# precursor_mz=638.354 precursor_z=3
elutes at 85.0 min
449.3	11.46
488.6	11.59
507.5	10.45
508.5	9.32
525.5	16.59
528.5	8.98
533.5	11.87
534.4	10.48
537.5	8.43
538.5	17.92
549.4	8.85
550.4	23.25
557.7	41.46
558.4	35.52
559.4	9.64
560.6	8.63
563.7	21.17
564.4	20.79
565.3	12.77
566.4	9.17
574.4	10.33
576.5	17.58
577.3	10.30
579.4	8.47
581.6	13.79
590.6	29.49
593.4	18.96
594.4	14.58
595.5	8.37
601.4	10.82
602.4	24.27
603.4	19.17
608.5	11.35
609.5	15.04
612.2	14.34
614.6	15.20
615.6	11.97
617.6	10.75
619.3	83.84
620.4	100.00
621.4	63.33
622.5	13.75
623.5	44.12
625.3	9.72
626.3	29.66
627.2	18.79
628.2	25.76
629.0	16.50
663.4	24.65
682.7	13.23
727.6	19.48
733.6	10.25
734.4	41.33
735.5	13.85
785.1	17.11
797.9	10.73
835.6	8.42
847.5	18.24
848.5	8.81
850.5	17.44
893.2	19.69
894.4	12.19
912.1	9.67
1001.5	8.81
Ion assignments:
y7	734.4
b11++	590.6
y6	663.4
y5	550.4
y17++	893.2
y8	847.5
y7 iso1	735.5
b13++	682.7
y9++	488.6
y4	449.3
b6	625.3
b5	528.5
y8 iso1	848.5
Peptide call: KGDVKPLAEQIAITAGC(+71.04)K (prob. 0.65)

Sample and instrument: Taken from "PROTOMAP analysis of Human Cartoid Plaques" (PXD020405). Material from Homo sapiens was analysed. Cleaved with trypsin. Fragmentation = CID. The fragment scans are low resolution (about ±0.5 m/z).